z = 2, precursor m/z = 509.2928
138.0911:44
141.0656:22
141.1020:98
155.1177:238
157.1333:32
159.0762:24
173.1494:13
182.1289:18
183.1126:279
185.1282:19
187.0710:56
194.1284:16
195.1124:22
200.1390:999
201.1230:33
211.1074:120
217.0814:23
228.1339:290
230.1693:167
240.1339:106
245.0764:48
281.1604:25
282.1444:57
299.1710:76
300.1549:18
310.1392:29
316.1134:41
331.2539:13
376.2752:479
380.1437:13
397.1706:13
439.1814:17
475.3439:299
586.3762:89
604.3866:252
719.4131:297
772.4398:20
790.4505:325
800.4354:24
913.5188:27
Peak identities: 376.2752: y1 +K[TMT6plex] | 475.3439: y2 +V | 604.3866: y3 +E | 719.4131: y4 +D | 790.4505: y5 +A | 228.1339: b2 +NL | 299.1710: b3 +A | 586.3762: y3-H2O | 772.4398: y5-H2O | 211.1074: b2-NH3 | 281.1604: b3-H2O | 282.1444: b3-NH3 | 397.1706: b4-NH3 | 200.1390: a2 | 157.1333: internal-LA-CO | 159.0762: internal-AD-CO | 185.1282: internal-LA | 187.0710: internal-AD | 217.0814: internal-DE-CO | 245.0764: internal-DE | 300.1549: internal-LAD | 316.1134: internal-ADE | 230.1693: intact tag
Interpretation: NLADEVK[TMT6plex] [very high, 99%]
Modified residues: a TMT 6/10/11-plex tag on K7; Calculated mass: 1016.5705 Da; Explained intensity: 79%; Bond coverage: 5 of 6; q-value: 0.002; Precursor neutral mass: 1016.571 Da

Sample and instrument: The sample analysed here came from Drosophila melanogaster. For digestion, trypsin was used. The instrument in this experiment was Orbitrap Fusion; ions were fragmented by HCD.